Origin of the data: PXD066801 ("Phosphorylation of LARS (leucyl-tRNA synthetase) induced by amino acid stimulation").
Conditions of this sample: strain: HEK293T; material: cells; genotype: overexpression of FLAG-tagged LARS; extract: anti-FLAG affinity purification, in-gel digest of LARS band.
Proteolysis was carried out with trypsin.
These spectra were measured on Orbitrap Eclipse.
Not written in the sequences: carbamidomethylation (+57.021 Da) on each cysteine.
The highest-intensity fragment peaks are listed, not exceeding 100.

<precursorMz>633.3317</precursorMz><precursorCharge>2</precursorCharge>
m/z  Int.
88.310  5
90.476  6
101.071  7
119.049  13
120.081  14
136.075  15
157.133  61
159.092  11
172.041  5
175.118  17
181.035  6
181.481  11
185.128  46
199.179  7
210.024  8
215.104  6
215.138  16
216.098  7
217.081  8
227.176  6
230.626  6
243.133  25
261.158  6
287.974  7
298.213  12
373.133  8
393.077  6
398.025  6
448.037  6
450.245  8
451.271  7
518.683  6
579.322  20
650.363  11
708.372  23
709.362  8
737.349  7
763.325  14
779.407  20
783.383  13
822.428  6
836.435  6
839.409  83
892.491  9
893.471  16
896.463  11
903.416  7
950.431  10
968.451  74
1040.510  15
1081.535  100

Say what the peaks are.
y1 at 175.118, y3 at 451.271, y4 at 579.322, y5 at 708.372, y6 at 839.409, y7 at 968.451, y8 at 1081.535, b2 at 185.128, b3 at 298.213, y7-H2O at 950.431, a2 at 157.133, int(IL-CO) at 199.179, int(LE-CO) at 215.138, int(IL) at 227.176, int(LE) at 243.133, imm(Q) at 101.071, imm(Y) at 136.075

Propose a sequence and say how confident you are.
AILEMEQYIR, 0.99

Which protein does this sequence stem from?
Non-structural maintenance of chromosomes element 1 homolog (NSMCE1, Q8WV22), residues 172 to 181.

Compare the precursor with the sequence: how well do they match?
Theoretical m/z 633.3316; mass error +0.2 ppm.

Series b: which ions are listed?
b2 and b3.